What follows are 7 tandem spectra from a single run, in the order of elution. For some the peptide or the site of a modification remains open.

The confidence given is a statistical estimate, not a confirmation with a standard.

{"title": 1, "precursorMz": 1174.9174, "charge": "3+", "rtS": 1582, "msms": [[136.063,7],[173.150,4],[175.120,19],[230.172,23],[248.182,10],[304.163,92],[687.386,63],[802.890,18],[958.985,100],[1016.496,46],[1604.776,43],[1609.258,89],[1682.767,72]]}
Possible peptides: {"[TMT6plex]-EEK[TMT6plex]EEAEADDGGQGEDK[TMT6plex]INEQIDER selected as M+2": "60%", "anything else": "40%"}
Interpreted peaks: y_1 +R 175.120, y_2 +E 304.163, y_8 1016.496, y_9++ +K[TMT6plex] 687.386, y_15++ 958.985, b_10 1604.776, b_10++ 802.890, intact tag 230.172

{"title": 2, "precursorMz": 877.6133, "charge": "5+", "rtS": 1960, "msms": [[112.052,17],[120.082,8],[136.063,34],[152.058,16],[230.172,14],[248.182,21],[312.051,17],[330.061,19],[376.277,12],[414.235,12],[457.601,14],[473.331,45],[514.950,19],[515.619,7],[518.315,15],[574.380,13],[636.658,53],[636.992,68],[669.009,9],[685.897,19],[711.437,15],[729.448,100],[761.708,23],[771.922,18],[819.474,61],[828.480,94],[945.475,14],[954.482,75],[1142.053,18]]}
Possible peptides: {"[TMT6plex]-TRQPDAK[TMT6plex]DGDSYDPYDFS[Phospho]DTEEEM[Oxidation]PQVHTPK[TMT6plex] selected as M+2": "60%", "[TMT6plex]-TRQPDAK[TMT6plex]DGDSYDPYDFSDT[Phospho]EEEM[Oxidation]PQVHTPK[TMT6plex] selected as M+2": "25%", "anything else": "15%"}
Interpreted peaks, assuming the first: y_1 +K[TMT6plex] 376.277, y_2 +P 473.331, y_3 +T 574.380, y_4 +H 711.437, y_7++ +PQV 518.315, b_5++ 414.235, b_8++ +AK[TMT6plex]D 685.897, b_8+++ 457.601, b_10++ +GD 771.922, b_10+++ 514.950, b_13++ +SYD 954.482, b_13+++ 636.658, b_14+++ +P 669.009, b_16++ +YD 1142.053, b_16+++ 761.708, b_13-H2O++ 945.475, imm(F) 120.082, intact tag 230.172, b_13+++ 13C 636.992

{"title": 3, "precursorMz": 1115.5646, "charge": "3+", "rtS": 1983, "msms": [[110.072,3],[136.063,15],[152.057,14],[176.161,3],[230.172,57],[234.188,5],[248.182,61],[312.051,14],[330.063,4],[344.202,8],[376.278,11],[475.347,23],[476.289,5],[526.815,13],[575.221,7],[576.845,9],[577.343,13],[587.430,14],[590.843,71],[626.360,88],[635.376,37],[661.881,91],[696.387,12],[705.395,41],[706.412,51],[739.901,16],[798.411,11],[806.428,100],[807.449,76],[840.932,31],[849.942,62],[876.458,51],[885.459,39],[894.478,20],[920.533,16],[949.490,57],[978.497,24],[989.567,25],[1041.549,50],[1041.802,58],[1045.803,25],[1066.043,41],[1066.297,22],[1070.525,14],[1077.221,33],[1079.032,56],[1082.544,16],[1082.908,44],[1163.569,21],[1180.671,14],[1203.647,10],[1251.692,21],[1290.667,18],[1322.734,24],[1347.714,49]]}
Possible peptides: {"[+229.1629]-K[+229.1629]GGSYTQAASSDSAQGSDVSLT[+79.9663]AC[+58.0055]K[+229.1629]V selected as M+1": "45%", "[+229.1629]-K[+229.1629]GGSYTQAASSDSAQGSDVS[+79.9663]LTAC[+58.0055]K[+229.1629]V selected as M+1": "40%", "anything else": "15%"}
Interpreted peaks, assuming the first: y_2 +K[+229.1629]V 475.347, b_1 +[+229.1629]-K[+229.1629] 587.430, b_5++ 476.289, b_6++ +T 526.815, b_7 +Q 1180.671, b_7++ 590.843, b_8++ +A 626.360, b_9++ +A 661.881, b_10++ +S 705.395, b_12++ +SD 806.428, b_13++ +S 849.942, b_14++ +A 885.459, b_15++ +Q 949.490, b_18++ +GSD 1079.032, y_7-H2O 1070.525, b_10-H2O++ 696.387, b_11-H2O++ 739.901, b_13-H2O++ 840.932, b_14-H2O++ 876.458, b_20-NH3++ 1163.569, intact tag 230.172

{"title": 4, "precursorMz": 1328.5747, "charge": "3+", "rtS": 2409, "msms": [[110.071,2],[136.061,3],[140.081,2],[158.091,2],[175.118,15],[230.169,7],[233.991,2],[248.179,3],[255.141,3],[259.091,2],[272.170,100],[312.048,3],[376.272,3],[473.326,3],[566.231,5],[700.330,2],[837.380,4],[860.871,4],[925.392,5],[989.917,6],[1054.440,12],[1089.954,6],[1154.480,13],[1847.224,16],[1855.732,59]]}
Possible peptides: {"[TMT6plex]-SSVMRENENGEEEEEEAEFGEEDLFHQQGDPR selected as M+2": "90%"}
Interpreted peaks: y_1 +R 175.118, y_2 +P 272.170, y_6 700.330, y_7 +H 837.380, b_13++ 860.871, b_14++ +E 925.392, b_15++ +E 989.917, b_16++ +E 1054.440, b_17++ +A 1089.954, b_18++ +E 1154.480, b_30++ 1855.732, y_1-NH3 158.091, y_2-NH3 255.141, b_30-NH3++ 1847.224, EE internal 259.091, imm(H) 110.071, intact tag 230.169

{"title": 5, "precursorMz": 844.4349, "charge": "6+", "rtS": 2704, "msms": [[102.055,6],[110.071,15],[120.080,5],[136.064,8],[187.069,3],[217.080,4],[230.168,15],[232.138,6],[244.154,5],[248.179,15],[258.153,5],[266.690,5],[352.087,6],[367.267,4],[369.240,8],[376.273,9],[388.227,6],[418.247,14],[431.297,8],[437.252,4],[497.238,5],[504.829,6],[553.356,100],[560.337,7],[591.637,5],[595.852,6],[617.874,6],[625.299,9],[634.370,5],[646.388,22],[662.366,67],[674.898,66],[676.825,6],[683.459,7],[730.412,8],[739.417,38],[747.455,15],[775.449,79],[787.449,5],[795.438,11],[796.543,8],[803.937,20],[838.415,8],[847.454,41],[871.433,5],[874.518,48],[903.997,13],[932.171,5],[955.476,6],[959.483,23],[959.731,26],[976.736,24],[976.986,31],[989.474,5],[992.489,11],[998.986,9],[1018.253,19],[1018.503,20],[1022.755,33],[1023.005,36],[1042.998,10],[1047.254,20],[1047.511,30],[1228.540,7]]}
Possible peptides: {"[TMT6plex]-STPFIVPSS[Phospho]PTEQEGRQDK[TMT6plex]PMDTSVLSEEGGEPFQK[TMT6plex]K[TMT6plex] selected as M+2": "75%", "[TMT6plex]-STPFIVPS[Phospho]SPTEQEGRQDK[TMT6plex]PMDTSVLSEEGGEPFQK[TMT6plex]K[TMT6plex] selected as M+2": "15%"}
Interpreted peaks, assuming the first: y_1 +K[TMT6plex] 376.273, y_2++ +K[TMT6plex] 367.267, y_3++ +Q 431.297, y_4++ +F 504.829, y_5++ +P 553.356, y_5+++ 369.240, y_6++ +E 617.874, y_7++ +G 646.388, y_8++ +G 674.898, y_9++ +E 739.417, y_10++ +E 803.937, y_11++ +S 847.454, y_12++ +L 903.997, y_19+++ 932.171, b_2 +[TMT6plex]-ST 418.247, b_4 +PF 662.366, b_5 +I 775.449, b_6 +V 874.518, b_22+++ 989.474, y_9-H2O++ 730.412, a_4 634.370, a_5 747.455, EG internal 187.069, DT internal 217.080, PSS[Phospho] internal 352.087, imm(E) 102.055, imm(F) 120.080, intact tag 230.168

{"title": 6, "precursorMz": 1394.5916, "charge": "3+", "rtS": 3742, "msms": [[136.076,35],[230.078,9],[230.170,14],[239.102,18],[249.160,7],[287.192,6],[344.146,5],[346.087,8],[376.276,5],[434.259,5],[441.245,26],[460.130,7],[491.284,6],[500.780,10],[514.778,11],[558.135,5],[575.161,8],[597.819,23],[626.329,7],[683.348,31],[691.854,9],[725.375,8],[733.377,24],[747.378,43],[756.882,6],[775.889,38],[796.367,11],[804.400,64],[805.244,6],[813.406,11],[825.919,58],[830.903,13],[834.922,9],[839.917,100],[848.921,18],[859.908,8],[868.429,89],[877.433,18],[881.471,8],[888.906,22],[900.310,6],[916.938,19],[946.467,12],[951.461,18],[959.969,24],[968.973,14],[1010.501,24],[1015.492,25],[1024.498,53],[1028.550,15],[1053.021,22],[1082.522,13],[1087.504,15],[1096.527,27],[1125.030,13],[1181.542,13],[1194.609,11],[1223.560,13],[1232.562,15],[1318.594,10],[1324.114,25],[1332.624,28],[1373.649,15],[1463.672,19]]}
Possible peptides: {"[TMT6plex]-GFGSFRFPS[Phospho]GNQGGAGPSQGSGGGTGGSVYTEDNDDDLYG selected as M+1": "80%", "[TMT6plex]-GFGSFRFPS[Phospho]GNQGGAGPSQGSGGGTGGSVYTEDN[Deamidated]DDDLYG": "15%"}
Interpreted peaks, assuming the first: y_2 +YG 239.102, b_1 +[TMT6plex]-G 287.192, b_2 +F 434.259, b_3 +G 491.284, b_5 +SF 725.375, b_6++ +R 441.245, b_7 +F 1028.550, b_7++ 514.778, b_11 1463.672, b_12++ +Q 796.367, b_15++ +GGA 888.906, b_9-H3PO4++ 597.819, b_10-H3PO4++ 626.329, b_11-H3PO4++ 683.348, b_12-H3PO4++ 747.378, b_13-H3PO4++ 775.889, b_14-H3PO4++ 804.400, b_15-H3PO4++ 839.917, b_16-H3PO4++ 868.429, b_19-H3PO4++ 1024.498, b_20-H3PO4++ 1053.021, b_21-H3PO4++ 1096.527, b_22-H3PO4++ 1125.030, DN internal 230.078, DDL internal 344.146, DDD internal 346.087, DNDD internal 460.130, imm(Y) 136.076, intact tag 230.170

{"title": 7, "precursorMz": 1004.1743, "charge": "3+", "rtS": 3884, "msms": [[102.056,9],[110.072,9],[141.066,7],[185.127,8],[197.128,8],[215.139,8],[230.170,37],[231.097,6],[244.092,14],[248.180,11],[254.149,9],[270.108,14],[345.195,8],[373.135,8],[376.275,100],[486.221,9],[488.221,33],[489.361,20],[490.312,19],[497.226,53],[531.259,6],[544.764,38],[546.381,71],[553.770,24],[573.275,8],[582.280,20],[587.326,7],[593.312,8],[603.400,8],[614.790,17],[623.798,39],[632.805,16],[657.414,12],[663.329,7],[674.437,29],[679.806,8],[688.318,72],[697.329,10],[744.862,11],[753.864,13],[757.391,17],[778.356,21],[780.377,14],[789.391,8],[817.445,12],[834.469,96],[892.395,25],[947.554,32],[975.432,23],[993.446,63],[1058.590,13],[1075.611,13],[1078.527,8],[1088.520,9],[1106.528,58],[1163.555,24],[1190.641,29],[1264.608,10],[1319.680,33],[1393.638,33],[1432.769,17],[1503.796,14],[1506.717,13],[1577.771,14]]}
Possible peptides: {"[+229.1629]-W[+31.9898]NTDNTLGTEIAIEDQIC[+58.0055]QGLK[+229.1629]": "40%", "anything else": "60%"}
Interpreted peaks: y_1 +K[+229.1629] 376.275, y_2 +L 489.361, y_3 +G 546.381, y_4 +Q 674.437, b_3 +[+229.1629]-W[+31.9898]NT 663.329, b_4 +D 778.356, b_5 +N 892.395, b_6 +T 993.446, b_7 +L 1106.528, b_8 +G 1163.555, b_9 +T 1264.608, b_10 +E 1393.638, b_11 +I 1506.717, b_12 +A 1577.771, y_4-NH3 657.414, b_6-H2O 975.432, b_7-H2O 1088.520, EDQ internal 373.135, IEDQ internal 486.221, imm(E) 102.056, intact tag 230.170

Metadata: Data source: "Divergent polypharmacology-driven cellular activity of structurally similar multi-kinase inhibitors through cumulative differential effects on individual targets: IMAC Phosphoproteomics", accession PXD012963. Sample from Homo sapiens. Digestion protease: trypsin. Instrument of acquisition: Q Exactive.